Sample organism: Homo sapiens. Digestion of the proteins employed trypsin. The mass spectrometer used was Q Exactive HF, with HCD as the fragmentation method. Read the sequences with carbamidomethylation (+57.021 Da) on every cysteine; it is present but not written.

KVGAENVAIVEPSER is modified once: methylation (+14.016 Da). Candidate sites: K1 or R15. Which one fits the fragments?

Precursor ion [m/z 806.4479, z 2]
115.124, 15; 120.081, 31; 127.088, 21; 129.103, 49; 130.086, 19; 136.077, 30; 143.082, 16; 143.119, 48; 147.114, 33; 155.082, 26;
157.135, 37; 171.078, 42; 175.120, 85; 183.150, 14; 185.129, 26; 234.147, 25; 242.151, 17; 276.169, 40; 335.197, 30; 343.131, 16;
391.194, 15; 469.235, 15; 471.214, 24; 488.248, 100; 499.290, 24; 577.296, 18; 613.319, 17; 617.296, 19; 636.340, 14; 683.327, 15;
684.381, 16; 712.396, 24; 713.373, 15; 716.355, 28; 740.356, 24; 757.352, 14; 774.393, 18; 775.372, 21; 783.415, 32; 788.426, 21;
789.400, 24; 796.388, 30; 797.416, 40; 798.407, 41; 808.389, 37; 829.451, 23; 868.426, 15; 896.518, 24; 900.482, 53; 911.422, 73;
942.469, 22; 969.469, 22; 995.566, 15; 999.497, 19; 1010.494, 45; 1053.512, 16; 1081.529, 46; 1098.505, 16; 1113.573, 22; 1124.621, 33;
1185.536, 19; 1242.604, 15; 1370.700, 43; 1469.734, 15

Putting the modification on K1 matches y_1 at 175.120, y_4 at 488.248 and y_8 at 900.482; putting it on R15 does not. site: K1 | peptide: K[Methyl]VGAENVAIVEPSER.

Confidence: 0.85
Peak identities:
- 175.12: y_1 +R
- 391.19: y_3 +SE
- 488.25: y_4 +P
- 617.30: y_5 +E
- 716.36: y_6 +V
- 829.45: y_7 +I
- 900.48: y_8 +A
- 1113.57: y_10 +NV
- 1370.70: y_13 +GAE
- 1469.73: y_14 +V
- 499.29: b_5
- 613.32: b_6 +N
- 712.40: b_7 +V
- 896.52: b_9 +AI
- 1124.62: b_11 +VE
- 471.21: y_4-NH3
- 115.12: a_1